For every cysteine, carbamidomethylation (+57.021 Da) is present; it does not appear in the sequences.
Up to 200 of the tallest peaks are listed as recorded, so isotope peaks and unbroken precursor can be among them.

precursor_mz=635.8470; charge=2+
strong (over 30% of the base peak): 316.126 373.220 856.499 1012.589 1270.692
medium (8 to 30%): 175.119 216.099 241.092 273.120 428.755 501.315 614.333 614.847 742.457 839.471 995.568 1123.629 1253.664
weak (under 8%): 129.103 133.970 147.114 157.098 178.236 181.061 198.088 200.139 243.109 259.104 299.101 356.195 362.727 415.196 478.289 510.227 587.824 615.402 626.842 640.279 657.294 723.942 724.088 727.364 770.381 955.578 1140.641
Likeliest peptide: [Carbamyl]-SQGVNQLKPTR 85%
PTMs: carbamylation on the N-terminus
Chemical formula: C52H91N19O18
Intensity explained: 80%
Bonds covered: 9 of 10
Order not shown by the fragments: P9-T10
Peak assignments:
ion	m/z
GV-CO internal	129.103
GV internal	157.098
y1	175.119
b2-H2O	241.092
NQ internal	243.109
b2	259.104
b3-NH3	299.101
b3	316.126
y3-NH3	356.195
y6-H2O++	362.727
y3	373.220
b4	415.196
y7++	428.755
y8++	478.289
y4	501.315
precursor-H2O++	626.842
b6	657.294
y6	742.457
b7	770.381
y7-NH3	839.471
y7	856.499
y8	955.578
y9-NH3	995.568
y9	1012.589
y10-NH3	1123.629
y10	1140.641
precursor	1270.692

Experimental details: Species listed for the study: Spodoptera frugiperda and Trichoplusia ni. Sample details: strain: High Five; material: cells; extract: tryptic peptides, high pH reversed-phase prefractionated; method: MaxQuant Andromeda peak list, HCD FTMS. Enzyme: trypsin. Fragments with a clear isotope pattern were recalculated as singly charged ions.